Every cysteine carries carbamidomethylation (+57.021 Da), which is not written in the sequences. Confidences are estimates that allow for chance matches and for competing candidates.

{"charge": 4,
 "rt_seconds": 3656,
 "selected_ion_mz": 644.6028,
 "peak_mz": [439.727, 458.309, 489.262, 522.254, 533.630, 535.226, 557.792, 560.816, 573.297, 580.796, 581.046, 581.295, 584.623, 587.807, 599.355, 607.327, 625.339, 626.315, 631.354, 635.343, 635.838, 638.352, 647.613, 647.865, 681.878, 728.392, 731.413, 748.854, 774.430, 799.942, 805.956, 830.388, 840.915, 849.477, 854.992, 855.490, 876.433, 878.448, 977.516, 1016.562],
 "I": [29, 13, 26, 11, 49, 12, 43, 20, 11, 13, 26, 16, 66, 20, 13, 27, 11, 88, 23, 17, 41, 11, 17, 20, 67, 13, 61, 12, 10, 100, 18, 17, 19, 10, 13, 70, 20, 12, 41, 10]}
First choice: IHRDENLVHVLETQRAAGRTLF, probability 90%
Modifications: none | Bond coverage: 6 of 21 | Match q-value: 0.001 | Protein match: 5'-nucleotidase (CHLRE_10g456900v5, A0A2K3DBK2) | Taxon: Chlamydomonas reinhardtii | Precursor neutral mass: 2574.382 Da | Order taken from the database: I1-L7, T13-F22
Explained peaks: 439.727 = b(7) 2+, 489.262 = b(8) 2+, 533.630 = y(14) 3+, 557.792 = b(9) 2+, 560.816 = y(10) 2+, 607.327 = b(10) 2+, 625.339 = y(11) 2+, 681.878 = y(12) 2+, 728.392 = b(12) 2+, 731.413 = y(13) 2+, 799.942 = y(14) 2+, 849.477 = y(15) 2+, 878.448 = b(7), 977.516 = b(8)

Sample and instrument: The sample material stems from Chlamydomonas reinhardtii. Experimental condition: run type: fraction series; strain: UTEX 90; material: whole-cell native extract; treatment: DSSO crosslinking (0.5 mM, 1 hour); extract: size exclusion chromatography fraction of native extract; fraction: SEC fraction 14. The enzyme used for digestion was chymotrypsin. The measurements used Orbitrap Fusion Lumos as the mass spectrometer and CID for fragmentation.